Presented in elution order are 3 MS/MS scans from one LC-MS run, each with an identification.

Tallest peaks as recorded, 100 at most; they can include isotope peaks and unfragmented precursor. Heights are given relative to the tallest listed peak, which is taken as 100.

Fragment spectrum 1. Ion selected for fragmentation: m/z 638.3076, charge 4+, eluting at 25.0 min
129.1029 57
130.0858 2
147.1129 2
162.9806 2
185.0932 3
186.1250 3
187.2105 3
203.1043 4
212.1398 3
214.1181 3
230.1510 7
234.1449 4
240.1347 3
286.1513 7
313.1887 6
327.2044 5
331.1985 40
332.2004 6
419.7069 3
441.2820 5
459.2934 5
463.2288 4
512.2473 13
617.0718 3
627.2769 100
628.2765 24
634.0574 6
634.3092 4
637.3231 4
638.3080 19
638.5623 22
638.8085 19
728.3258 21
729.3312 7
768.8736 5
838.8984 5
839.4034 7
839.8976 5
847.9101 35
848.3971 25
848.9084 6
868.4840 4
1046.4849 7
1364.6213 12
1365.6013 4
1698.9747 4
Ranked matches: {"REPEDTKSADSDRDVFNEKPSK": "90%"}
Mods: none
Monoisotopic mass: 2549.1994 Da
Share of listed intensity explained: 83%
Bond coverage: 10 of 21
Taxon: Homo sapiens
Measured neutral mass: 2549.201 Da
Peak labels: 627.2769 b(5), 129.1029 y(1)-H2O, 331.1985 y(3), 847.9101 y(15)++, 628.2765 b(5) 13C, 638.5623 prec++++ 13C, 728.3258 b(6), 638.8085 prec++++ 13C2, 638.3080 prec++++, 512.2473 b(4), 1046.4849 b(18)++, 839.4034 b(7)-NH3, 729.3312 b(6) 13C, 230.1510 y(4)++, 286.1513 b(2), 332.2004 y(3) 13C, 313.1887 y(3)-H2O, 634.0574 prec-NH3++++, 838.8984 y(15)-H2O++, 441.2820 y(4)-H2O, 768.8736 y(13)++, 459.2934 y(4), 234.1449 y(2), 463.2288 b(8)-H2O++, 634.3092 prec-NH3++++ 13C, 185.0932 int PS, 419.7069 b(7)-H2O++, 130.0858 y(1)-NH3, 147.1129 y(1)

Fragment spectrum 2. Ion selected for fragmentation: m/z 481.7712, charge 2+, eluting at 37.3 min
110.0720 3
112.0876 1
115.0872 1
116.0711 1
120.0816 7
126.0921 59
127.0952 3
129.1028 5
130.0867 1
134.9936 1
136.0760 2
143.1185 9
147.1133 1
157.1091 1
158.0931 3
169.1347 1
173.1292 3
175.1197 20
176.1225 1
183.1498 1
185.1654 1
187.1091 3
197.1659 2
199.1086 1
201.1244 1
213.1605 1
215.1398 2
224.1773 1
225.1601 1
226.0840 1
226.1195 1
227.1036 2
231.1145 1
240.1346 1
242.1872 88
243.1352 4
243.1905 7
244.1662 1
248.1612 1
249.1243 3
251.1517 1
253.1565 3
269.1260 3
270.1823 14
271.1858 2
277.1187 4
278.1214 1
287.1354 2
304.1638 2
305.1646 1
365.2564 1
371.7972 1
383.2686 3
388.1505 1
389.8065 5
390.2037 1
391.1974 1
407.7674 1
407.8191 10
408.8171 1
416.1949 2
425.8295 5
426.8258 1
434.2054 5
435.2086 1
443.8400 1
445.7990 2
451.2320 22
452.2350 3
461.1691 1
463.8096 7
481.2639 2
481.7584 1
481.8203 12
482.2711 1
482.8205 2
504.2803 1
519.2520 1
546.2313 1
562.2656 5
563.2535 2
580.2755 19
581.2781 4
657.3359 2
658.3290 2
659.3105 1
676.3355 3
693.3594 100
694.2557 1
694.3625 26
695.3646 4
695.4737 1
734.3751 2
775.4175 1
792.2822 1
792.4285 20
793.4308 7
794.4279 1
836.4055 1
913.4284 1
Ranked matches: {"[Acetyl]-KVLEFER": "99%"}
Mods: acetylation on the N-terminus
Monoisotopic mass: 961.5233 Da
Share of listed intensity explained: 71%
Bond coverage: 6 of 6
Measured neutral mass: 961.528 Da
Peak labels: 693.3594 y(5), 242.1872 a(2), 694.3625 y(5) 13C, 451.2320 y(3), 175.1197 y(1), 792.4285 y(6), 580.2755 y(4), 270.1823 b(2), 143.1185 a(1), 243.1905 a(2) 13C, 793.4308 y(6) 13C, 120.0816 imm(F), 434.2054 y(3)-NH3, 562.2656 y(4)-H2O, 243.1352 int LE, 695.3646 y(5) 13C2, 277.1187 int EF, 581.2781 y(4) 13C, 452.2350 y(3) 13C, 676.3355 y(5)-NH3, 383.2686 b(3), 249.1243 int EF-CO, 253.1565 b(2)-NH3, 158.0931 y(1)-NH3, 287.1354 y(2)-NH3, 304.1638 y(2), 215.1398 int LE-CO, 563.2535 y(4)-NH3, 271.1858 b(2) 13C, 390.2037 int LEF, 185.1654 int VL-CO, 365.2564 b(3)-H2O, 176.1225 y(1) 13C, 112.0876 imm(R-NH3), 213.1605 int VL, 435.2086 y(3)-NH3 13C, 794.4279 y(6) 13C2, 157.1091 y(1)-H2O, 278.1214 int EF 13C, 305.1646 y(2) 13C

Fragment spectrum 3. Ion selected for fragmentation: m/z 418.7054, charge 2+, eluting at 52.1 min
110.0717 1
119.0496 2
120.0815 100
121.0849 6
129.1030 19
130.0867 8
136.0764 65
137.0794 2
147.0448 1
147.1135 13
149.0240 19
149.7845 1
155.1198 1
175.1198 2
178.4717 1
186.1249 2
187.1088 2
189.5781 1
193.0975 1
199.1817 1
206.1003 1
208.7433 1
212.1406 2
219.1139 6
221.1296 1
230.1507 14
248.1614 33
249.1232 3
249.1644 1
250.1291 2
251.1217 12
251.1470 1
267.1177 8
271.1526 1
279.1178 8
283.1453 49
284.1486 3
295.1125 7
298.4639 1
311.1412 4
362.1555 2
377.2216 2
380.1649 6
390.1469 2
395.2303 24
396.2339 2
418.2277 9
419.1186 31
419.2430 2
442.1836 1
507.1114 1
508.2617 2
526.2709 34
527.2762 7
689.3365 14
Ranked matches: {"FYMFTK": "98%"}
Mods: none
Monoisotopic mass: 835.3938 Da
Share of listed intensity explained: 82%
Bond coverage: 5 of 5
Taxon: Homo sapiens
Measured neutral mass: 835.396 Da
Peak labels: 120.0815 imm(F), 136.0764 imm(Y), 283.1453 a(2), 526.2709 y(4), 248.1614 y(2), 395.2303 y(3), 129.1030 y(1)-H2O, 689.3365 y(5), 230.1507 y(2)-H2O, 147.1135 y(1), 251.1217 int MF-CO, 267.1177 int YM-CO, 130.0867 y(1)-NH3, 279.1178 int MF, 295.1125 int YM, 527.2762 y(4) 13C, 380.1649 int MFT, 121.0849 imm(F) 13C, 311.1412 b(2), 284.1486 a(2) 13C, 249.1232 int FT, 508.2617 y(4)-H2O, 377.2216 y(3)-H2O, 396.2339 y(3) 13C, 137.0794 imm(Y) 13C, 362.1555 int MFT-H2O, 249.1644 y(2) 13C, 442.1836 b(3), 221.1296 int FT-CO

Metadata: This one is from Homo sapiens. Proteins were proteolysed with trypsin. The data were collected using HCD fragmentation.